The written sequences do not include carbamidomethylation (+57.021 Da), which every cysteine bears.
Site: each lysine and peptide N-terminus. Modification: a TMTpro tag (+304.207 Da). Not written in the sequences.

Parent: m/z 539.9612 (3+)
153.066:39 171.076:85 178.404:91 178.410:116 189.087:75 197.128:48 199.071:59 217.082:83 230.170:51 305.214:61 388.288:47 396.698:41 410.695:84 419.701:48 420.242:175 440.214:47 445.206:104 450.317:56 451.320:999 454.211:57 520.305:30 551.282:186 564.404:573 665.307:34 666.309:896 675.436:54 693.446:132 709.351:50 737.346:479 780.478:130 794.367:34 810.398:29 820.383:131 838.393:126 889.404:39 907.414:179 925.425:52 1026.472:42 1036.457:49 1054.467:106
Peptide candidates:
1. DMDATSELK (secure, 99%)
PTMs: only the fixed ones
Molecular formula: C56[13C]14H118N12[15N]4O24S
Theoretical neutral mass: 1616.8577 Da
Precursor error: +2.5 ppm
Explained intensity: 83%
Bond coverage: 8 of 8
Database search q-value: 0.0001
From protein: ER membrane protein complex subunit 5 (MMGT1, Q8N4V1)
Location: 69-77
Residues whose order the peaks leave open: none
Annotation:
451.32	y1
666.31	b3
564.40	y2
737.35	b4
551.28	b2
907.41	b6-H2O
420.24	b1
693.45	y3
820.38	b5-H2O
780.48	y4
838.39	b5
1054.47	b7
171.08	TS-H2O internal
217.08	SE internal
189.09	TS internal
305.21	tag ion
199.07	SE-H2O internal
675.44	y3-H2O
925.43	b6
709.35	a4
1036.46	b7-H2O
1026.47	a7
810.40	a5

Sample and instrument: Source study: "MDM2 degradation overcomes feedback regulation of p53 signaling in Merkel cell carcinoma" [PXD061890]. Sample species: Homo sapiens. Peptides were generated by digestion with trypsin. Spectra from Orbitrap Fusion Lumos, fragmentation method HCD.